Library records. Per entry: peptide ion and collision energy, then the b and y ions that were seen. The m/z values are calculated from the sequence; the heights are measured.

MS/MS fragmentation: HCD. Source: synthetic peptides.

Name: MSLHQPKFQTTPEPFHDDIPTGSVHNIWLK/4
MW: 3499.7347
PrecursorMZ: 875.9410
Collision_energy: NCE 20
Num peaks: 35
147.113 28 y1
405.735 17 y6^2+
446.276 12 y3
469.223 18 b4
549.282 25 b9^2+
597.281 50 b5
599.805 24 b10^2+
626.346 69 y11^2+
636.314 12 b16^3+
650.329 80 b11^2+
659.339 33 y17^3+
673.403 16 y5
674.656 10 b17^3+
682.888 16 y12^2+
712.998 69 b18^3+
734.704 55 y19^3+
740.401 10 y13^2+
750.693 100 b19^3+
763.377 40 b13^2+
768.387 14 y20^3+
810.462 26 y6
822.429 13 b7
864.744 26 b23^3+
866.444 43 y15^2+
939.979 14 y16^2+
968.828 19 y25^3+
969.497 73 b8
988.505 43 y17^2+
1011.481 26 b17^2+
1068.994 21 b18^2+
1097.556 12 b9
1101.553 77 y19^2+
1202.600 15 y21^2+
1251.684 68 y11
1364.769 12 y12

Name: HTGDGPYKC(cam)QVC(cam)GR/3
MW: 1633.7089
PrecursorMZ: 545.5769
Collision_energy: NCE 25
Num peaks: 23
175.119 2 y1
232.140 2 y2
239.114 28 b2
390.168 23 y6^2+
392.171 13 y3
411.162 29 b4
428.701 2 b8^2+
454.215 15 y7^2+
468.184 10 b5
491.239 15 y4
508.716 6 b9^2+
572.746 3 b10^2+
584.273 3 y9^2+
612.784 91 y10^2+
619.298 21 y5
622.280 5 b11^2+
670.298 2 y11^2+
698.808 81 y12^2+
728.300 32 b7
749.332 100 y13^2+
779.329 46 y6
856.395 9 b8
907.424 5 y7

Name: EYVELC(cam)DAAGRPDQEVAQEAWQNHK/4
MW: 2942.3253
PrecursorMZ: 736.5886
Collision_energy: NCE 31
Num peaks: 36
147.113 13 y1
284.172 17 y2
293.113 100 b2
356.680 7 y5^2+
392.182 27 b3
398.215 24 y3
456.720 11 y7^2+
520.749 14 y8^2+
521.224 13 b4
526.273 30 y4
556.268 26 y9^2+
605.802 16 y10^2+
631.638 8 y16^3+
655.317 12 y17^3+
670.323 6 y11^2+
678.996 12 y18^3+
712.353 61 y5
717.339 27 y19^3+
734.352 10 y12^2+
770.682 83 y20^3+
783.390 58 y6
808.377 64 y21^3+
840.392 16 y14^2+
851.391 47 y22^3+
884.414 17 y23^3+
912.432 53 y7
918.443 6 y15^2+
946.954 23 y16^2+
982.472 34 y17^2+
1017.991 19 y18^2+
1040.491 32 y8
1075.504 45 y19^2+
1111.528 52 y9
1155.519 35 y20^2+
1210.596 10 y10
1212.062 7 y21^2+

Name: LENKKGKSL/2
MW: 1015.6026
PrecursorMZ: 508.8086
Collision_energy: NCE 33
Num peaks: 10
132.102 84 y1
219.134 69 y2
243.134 75 b2
387.745 75 y7^2+
399.745 64 b7^2+
404.250 24 y4
443.261 54 b8^2+
532.345 35 y5
774.483 100 y7
903.526 39 y8

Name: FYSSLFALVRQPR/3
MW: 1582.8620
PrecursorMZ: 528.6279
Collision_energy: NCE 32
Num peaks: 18
175.119 1 y1
272.172 1 y2
311.139 4 b2
328.204 1 y5^2+
384.746 1 y6^2+
398.171 1 b3
400.230 1 y3
420.264 1 y7^2+
493.798 5 y8^2+
550.340 3 y9^2+
556.331 1 y4
593.856 12 y10^2+
637.372 100 y11^2+
655.400 1 y5
718.904 22 y12^2+
768.484 1 y6
839.521 1 y7
986.589 1 y8

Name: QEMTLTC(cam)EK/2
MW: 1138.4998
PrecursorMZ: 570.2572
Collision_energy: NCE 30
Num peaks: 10
147.113 34 y1
258.108 23 b2
276.155 16 y2
376.186 19 y6^2+
436.186 31 y3
537.234 100 y4
650.318 70 y5
751.365 83 y6
882.406 75 y7
1011.449 6 y8

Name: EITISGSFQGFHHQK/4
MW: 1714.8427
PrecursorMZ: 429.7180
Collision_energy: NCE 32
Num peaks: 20
147.113 27 y1
243.134 25 b2
275.171 26 y2
343.507 7 y8^3+
344.182 34 b3
348.682 4 y5^2+
372.518 5 y9^3+
377.193 56 y6^2+
412.230 69 y3
441.222 24 y7^2+
457.266 4 b4
514.757 70 y8^2+
549.289 59 y4
558.273 46 y9^2+
586.783 61 y10^2+
630.299 53 y11^2+
696.358 12 y5
753.379 100 y6
881.438 16 y7
1028.506 6 y8

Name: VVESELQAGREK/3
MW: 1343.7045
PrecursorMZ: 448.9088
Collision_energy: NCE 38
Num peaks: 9
147.113 63 y1
199.144 29 b2
489.278 29 y4
509.270 12 y9^2+
560.315 100 y5
688.374 64 y6
801.458 39 y7
930.500 12 y8
1017.532 22 y9

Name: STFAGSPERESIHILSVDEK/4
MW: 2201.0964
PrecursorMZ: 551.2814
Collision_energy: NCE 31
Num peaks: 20
147.113 62 y1
189.087 90 b2
276.155 100 y2
336.155 9 b3
391.182 22 y3
470.759 27 y8^2+
490.251 11 y4
577.283 43 y5
580.304 8 y15^3+
599.311 61 y16^3+
622.990 74 y17^3+
672.013 62 y18^3+
690.367 79 y6
713.388 8 y12^2+
803.451 49 y7
826.436 27 y14^2+
869.952 44 y15^2+
898.463 43 y16^2+
933.981 25 y17^2+
940.510 8 y8

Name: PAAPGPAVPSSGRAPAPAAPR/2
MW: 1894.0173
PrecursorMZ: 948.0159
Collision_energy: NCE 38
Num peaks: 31
169.097 52 b2
175.119 16 y1
240.134 32 b3
272.172 21 y2
337.187 11 b4
343.209 6 y3
414.246 1 y4
491.261 1 b6
511.299 14 y5
525.794 2 y11^2+
562.298 14 b7
573.307 2 b13^2+
617.836 21 y13^2+
661.367 16 b8
667.370 6 y14^2+
679.389 26 y7
692.870 4 b16^2+
750.426 18 y8
751.415 19 y16^2+
779.926 4 y17^2+
828.452 100 y18^2+
863.971 31 y19^2+
899.490 11 y20^2+
1050.580 1 y11
1145.606 9 b13
1216.643 6 b14
1234.665 24 y13
1333.734 2 y14
1384.733 7 b16
1558.845 2 y17
1623.860 2 b19

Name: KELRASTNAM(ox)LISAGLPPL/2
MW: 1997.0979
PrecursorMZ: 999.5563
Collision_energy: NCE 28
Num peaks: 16
229.155 15 y2
326.207 100 y3
439.292 1 y4
559.785 1 b10^2+
616.327 3 b11^2+
672.869 4 b12^2+
716.385 2 b13^2+
751.903 2 b14^2+
780.414 11 b15^2+
814.445 1 y16^2+
836.956 14 b16^2+
885.483 6 b17^2+
971.527 1 b9
1231.646 1 b11
1344.730 1 b12
1672.905 3 b16

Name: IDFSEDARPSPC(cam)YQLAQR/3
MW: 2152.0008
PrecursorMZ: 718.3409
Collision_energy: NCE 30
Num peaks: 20
175.119 21 y1
229.118 52 b2
303.178 5 y2
374.215 8 y3
376.187 4 b3
487.299 8 y4
518.256 10 y8^2+
615.357 7 y5
688.349 7 y11^2+
723.867 72 y12^2+
781.381 37 y13^2+
845.902 42 y14^2+
889.418 95 y15^2+
890.404 41 b15^2+
934.427 6 b8
938.451 7 y7
962.952 100 y16^2+
1020.466 98 y17^2+
1035.504 8 y8
1219.589 8 y10